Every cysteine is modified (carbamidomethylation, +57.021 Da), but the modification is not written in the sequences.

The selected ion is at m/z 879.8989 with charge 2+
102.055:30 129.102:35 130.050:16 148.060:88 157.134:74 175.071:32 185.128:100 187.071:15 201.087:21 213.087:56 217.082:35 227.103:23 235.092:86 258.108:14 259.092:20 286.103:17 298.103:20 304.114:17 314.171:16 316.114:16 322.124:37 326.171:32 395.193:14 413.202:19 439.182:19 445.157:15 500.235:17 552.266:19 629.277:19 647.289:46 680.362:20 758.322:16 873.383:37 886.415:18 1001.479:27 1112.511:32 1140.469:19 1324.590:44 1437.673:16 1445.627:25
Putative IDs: {"LAEGEEEKPEPDISSE": 0.99}
Modifications: none
Molecular formula: C73H115N17O33
Monoisotopic mass: 1757.7843 Da
Error: -0.6 ppm
Bonds covered: 11 of 15
From protein: Heterochromatin protein 1-binding protein 3 (HP1BP3, Q5SSJ5)
Position in protein: 57-72
Protein's organism: Homo sapiens
Observed mass: 1757.783 Da
Residues the ladder does not order: L1-A2, G4-E5, P9-E10, P11-D12
Identified fragments: 102.055: imm E, 130.050: y1-18, 148.060: y1, 157.134: a2, 175.071: int(SS), 185.128: b2, 187.071: int(EG), 201.087: int(AE), 213.087: int(PD), 217.082: y2-18, 227.103: int(PE), 235.092: y2, 258.108: int(AEG), 259.092: int(EE), 298.103: int(EGE-18), 304.114: y3-18, 314.171: b3, 316.114: int(EGE), 322.124: y3, 326.171: int(PDI), 413.202: int(PDIS), 439.182: int(PEPD), 445.157: int(EGEE), 500.235: b5, 552.266: int(PEPDI), 629.277: b6, 647.289: y6, 758.322: b7, 873.383: y8, 886.415: b8, 1001.479: y9, 1112.511: b10, 1324.590: b12, 1437.673: b13, 1445.627: y13

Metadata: This one is from Homo sapiens. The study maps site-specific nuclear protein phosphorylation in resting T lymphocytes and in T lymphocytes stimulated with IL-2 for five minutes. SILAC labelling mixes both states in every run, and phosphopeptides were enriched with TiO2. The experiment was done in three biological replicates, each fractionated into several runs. Sample details: material: T lymphocyte nuclei; extract: TiO2 phosphopeptide enrichment; silac mix: resting vs IL-2 stimulated 5 min. Fragmentation technique: HCD.